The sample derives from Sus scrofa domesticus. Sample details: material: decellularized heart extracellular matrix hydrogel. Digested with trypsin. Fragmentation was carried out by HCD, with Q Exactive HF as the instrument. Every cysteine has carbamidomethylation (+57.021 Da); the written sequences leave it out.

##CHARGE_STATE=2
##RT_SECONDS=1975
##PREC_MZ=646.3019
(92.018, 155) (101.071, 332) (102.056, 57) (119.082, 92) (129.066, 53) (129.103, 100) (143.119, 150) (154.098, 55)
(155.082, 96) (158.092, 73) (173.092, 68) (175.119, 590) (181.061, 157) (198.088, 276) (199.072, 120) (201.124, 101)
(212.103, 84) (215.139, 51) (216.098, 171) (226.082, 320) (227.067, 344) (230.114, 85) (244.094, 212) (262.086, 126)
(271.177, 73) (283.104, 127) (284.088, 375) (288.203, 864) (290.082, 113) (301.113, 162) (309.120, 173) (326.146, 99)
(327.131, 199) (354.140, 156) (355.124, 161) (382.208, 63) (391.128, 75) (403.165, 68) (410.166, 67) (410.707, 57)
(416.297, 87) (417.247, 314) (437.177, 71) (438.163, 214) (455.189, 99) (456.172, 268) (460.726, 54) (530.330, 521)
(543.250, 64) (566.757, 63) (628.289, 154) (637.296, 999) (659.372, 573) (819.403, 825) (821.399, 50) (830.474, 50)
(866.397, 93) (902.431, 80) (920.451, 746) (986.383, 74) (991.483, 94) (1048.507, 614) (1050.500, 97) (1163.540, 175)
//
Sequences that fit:
1. QDGATCELEIR (prob. 0.99)
PTMs: only the fixed ones
Theoretical neutral mass: 1290.5874 Da
Bond coverage: 10 of 10
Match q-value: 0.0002
Observed mass: 1290.589 Da
Order not shown by the fragments: none
Peaks accounted for: 101.071 a1 | 102.056 Imm-E | 129.066 internal GA | 155.082 internal AT-H2O | 158.092 y1-NH3 | 173.092 internal AT | 175.119 y1 | 212.103 internal GAT-H2O | 216.098 a2 | 226.082 b2-H2O | 227.067 b2-NH3 | 230.114 internal GAT | 244.094 b2 | 262.086 internal TC | 271.177 y2-NH3 | 283.104 b3-H2O | 284.088 b3-NH3 | 288.203 y2 | 290.082 internal CE | 301.113 b3 | 354.140 b4-H2O | 355.124 b4-NH3 | 391.128 internal TCE | 403.165 internal CEL | 417.247 y3 | 455.189 b5-H2O | 456.172 b5-NH3 | 460.726 y7++ | 530.330 y4 | 637.296 p-H2O++ | 659.372 y5 | 819.403 y6 | 902.431 y7-H2O | 920.451 y7 | 986.383 b9-H2O | 991.483 y8 | 1048.507 y9 | 1163.540 y10